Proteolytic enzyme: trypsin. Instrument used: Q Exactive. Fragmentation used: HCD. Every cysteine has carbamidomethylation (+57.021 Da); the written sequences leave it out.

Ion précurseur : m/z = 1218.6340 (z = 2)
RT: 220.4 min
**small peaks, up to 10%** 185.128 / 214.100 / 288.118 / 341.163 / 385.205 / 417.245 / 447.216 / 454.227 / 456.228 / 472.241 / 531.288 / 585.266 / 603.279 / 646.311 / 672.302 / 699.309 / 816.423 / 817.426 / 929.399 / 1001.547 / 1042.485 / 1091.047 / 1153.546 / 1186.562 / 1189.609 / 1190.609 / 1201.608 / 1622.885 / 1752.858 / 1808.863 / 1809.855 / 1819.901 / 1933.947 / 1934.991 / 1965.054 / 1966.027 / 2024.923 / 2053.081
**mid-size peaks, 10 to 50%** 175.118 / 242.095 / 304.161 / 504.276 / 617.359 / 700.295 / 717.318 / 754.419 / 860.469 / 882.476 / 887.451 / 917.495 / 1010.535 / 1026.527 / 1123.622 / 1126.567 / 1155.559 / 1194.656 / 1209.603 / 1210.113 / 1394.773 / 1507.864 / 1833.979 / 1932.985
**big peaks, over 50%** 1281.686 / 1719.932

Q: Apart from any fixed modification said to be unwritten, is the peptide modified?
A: Negative.

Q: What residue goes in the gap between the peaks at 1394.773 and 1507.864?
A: Peak-to-peak difference 113.091; matches leucine or isoleucine (L/I), residue mass 113.084.

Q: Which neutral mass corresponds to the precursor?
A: Neutral mass = 2 × (m/z − 1.00728) = 2435.253 Da.

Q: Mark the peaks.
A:
ion	m/z
y1	175.118
y2	304.161
y3	417.245
y4	504.276
y5	617.359
y6	754.419
y7	882.476
y8	1010.535
y9	1123.622
y10	1194.656
y11	1281.686
y12	1394.773
y13	1507.864
y14	1622.885
y15	1719.932
y15 2+	860.469
y16	1833.979
y16 2+	917.495
y18 2+	1026.527
y19 2+	1091.047
y20 2+	1126.567
b2	185.128
b4	385.205
b5	472.241
b6	603.279
b7	717.318
b9	929.399
b10	1042.485
b11	1155.559
b17	1819.901
b18	1932.985
b5-H2O	454.227
b6-H2O	585.266
b7-H2O	699.309
b7-NH3	700.295
prec-NH3 2+	1210.113
int. AES	288.118

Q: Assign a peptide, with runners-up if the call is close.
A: ALAESMNPDLLSAIQQHISIER (prob. 0.99)

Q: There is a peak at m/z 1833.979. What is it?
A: Ion y16 is the peak at m/z 1833.979: the last 16 residues (NPDLLSAIQQHISIER), charge 1+.

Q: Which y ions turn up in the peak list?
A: y1, y2, y3, y4, y5, y6, y7, y8, y9, y10, y11, y12, y13, y14, y15, y16, y18, y19 and y20.

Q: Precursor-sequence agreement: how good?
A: Calc. m/z 1218.6312, error +2.3 ppm.

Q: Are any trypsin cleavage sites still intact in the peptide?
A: Count: 0.